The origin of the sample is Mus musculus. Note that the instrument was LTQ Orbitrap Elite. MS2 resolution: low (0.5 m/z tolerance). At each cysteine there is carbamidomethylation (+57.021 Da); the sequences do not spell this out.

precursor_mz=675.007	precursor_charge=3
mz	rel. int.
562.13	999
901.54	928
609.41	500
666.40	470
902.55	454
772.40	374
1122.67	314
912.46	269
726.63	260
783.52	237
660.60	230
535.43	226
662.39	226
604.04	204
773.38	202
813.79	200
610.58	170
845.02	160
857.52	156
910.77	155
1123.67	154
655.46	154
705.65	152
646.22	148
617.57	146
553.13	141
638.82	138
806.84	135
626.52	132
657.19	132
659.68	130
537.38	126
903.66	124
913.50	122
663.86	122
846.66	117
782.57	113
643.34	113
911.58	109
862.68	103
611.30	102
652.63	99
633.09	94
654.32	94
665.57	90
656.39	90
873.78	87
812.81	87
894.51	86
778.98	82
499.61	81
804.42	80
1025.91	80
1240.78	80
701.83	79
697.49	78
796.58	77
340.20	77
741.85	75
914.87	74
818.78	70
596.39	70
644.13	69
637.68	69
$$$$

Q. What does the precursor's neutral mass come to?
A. Computed: 2021.999 Da. Method: (m/z − 1.00728) × 3.

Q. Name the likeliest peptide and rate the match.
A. (-nh3)-CRVPIYEPLEMDKVYK
Est. probability: 99%

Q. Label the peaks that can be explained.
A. 562.13 (y9^2); 901.54 (b7); 609.41 (b5); 902.55 (b7 isotope); 772.40 (b6); 1122.67 (y9); 912.46 (y7); 783.52 (y6); 773.38 (b6 isotope); 610.58 (b5 isotope); 857.52 (b14^2); 1123.67 (y9 isotope); 617.57 (y10-H2O^2); 626.52 (y10^2); 537.38 (y4); 913.50 (y7 isotope); 862.68 (y14^2); 894.51 (y7-H2O); 1240.78 (b10)

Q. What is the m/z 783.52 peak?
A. Ion: y6. m/z: 783.52. Corresponds to the last 6 residues (MDKVYK), charge 1+.

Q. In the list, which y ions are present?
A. y4, y6, y7, y9, y10 and y14.

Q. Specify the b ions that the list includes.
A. b5, b6, b7, b10 and b14.

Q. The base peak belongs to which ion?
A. Ion y9^2 is the peak at m/z 562.13: the last 9 residues (PLEMDKVYK), charge 2+.